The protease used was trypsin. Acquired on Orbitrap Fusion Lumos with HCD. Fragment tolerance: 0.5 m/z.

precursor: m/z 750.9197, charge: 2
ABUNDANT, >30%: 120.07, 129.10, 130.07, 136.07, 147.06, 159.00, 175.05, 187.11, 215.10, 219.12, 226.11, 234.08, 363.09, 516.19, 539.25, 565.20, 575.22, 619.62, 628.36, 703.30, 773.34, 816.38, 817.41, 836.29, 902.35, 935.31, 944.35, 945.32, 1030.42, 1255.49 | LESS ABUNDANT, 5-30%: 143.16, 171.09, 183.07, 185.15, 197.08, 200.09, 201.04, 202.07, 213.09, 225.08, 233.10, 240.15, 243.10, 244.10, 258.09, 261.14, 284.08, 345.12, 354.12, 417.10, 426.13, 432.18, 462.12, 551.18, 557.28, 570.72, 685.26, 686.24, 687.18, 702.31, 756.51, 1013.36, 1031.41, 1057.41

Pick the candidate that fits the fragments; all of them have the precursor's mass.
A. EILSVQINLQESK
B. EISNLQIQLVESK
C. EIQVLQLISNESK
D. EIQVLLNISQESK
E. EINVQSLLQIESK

Answer: B
Per candidate, the matched b and y ions number 5 for A, 13 for B, 7 for C, 7 for D and 5 for E.

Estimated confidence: 99%
Peak assignments:
a2: 215.10
y1-H2O: 129.10
y7: 816.38
y8: 944.35
y1: 147.06
y6: 703.30
y2: 234.08
y7+i: 817.41
b5-H2O: 539.25
y3: 363.09
y5: 575.22
y8+i: 945.32
y3-H2O: 345.12
y12(2+) or y6-NH3: 686.24
b4-H2O: 426.13
b2: 243.10
y4: 462.12
y9: 1057.41
b5 or y5-H2O: 557.28
b2-H2O: 225.08
b6: 685.26